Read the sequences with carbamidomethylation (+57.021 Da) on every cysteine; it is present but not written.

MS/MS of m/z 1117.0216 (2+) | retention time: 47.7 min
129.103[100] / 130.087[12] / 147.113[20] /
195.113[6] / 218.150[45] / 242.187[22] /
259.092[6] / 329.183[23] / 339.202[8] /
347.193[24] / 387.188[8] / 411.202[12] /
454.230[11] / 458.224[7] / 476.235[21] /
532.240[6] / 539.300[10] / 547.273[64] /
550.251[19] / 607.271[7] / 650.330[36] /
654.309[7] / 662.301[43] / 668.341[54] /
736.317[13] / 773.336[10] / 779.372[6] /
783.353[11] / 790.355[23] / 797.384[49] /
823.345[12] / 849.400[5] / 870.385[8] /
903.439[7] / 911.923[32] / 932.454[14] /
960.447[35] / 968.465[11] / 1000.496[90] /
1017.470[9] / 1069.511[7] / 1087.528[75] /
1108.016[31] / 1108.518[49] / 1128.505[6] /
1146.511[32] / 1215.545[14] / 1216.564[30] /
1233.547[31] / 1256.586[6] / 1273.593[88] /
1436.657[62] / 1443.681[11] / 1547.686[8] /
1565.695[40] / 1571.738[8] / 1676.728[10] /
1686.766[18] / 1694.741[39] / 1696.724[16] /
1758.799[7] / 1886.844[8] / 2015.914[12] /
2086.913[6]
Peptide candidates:
1. (-17.03)-QWLKEEYGESPLQDAEEAK | 0.99
Bond coverage: 17 of 18
Protein match: Dual specificity protein phosphatase 22 (DUSP22, Q9NRW4)
Residues: 148-166
Observed mass: 2232.029 Da
Identified fragments:
y1-H2O 129.103
y9 1000.496
y12 1273.593
y10 1087.528
y5 547.273
y13 1436.657
b5 668.341
precursor-H2O++ M+1 1108.518
b6 797.384
y2 218.150
y6 662.301
y14 1565.695
y15 1694.741
b5-H2O 650.330
b7 960.447
y16++ 911.923
b9 1146.511
precursor-H2O++ 1108.016
b10 1233.547
y11 1216.564
y3 347.193
y7 790.355
y3-H2O 329.183
internal LK 242.187
y4 476.235
y1 147.113
internal KEEY 550.251
b14 1686.766
a7 932.454
b3 411.202
y1-NH3 130.087
y14++ 783.353
b12 1443.681
y17++ 968.465
internal PLQD 454.230
y7-NH3 773.336
y15-H2O 1676.728
b4 539.300
b8 1017.470
internal KEE 387.188
b13 1571.738
internal PLQ 339.202
b16 1886.844
y14-H2O 1547.686
y4-H2O 458.224
internal PLQDAE 654.309
y8 903.439
y10-H2O 1069.511
b6-H2O 779.372
b9-H2O 1128.505
b18 2086.913
internal EE 259.092

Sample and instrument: Organism(s): Homo sapiens. Digestion of the proteins employed trypsin. MS2 fragmentation method: HCD.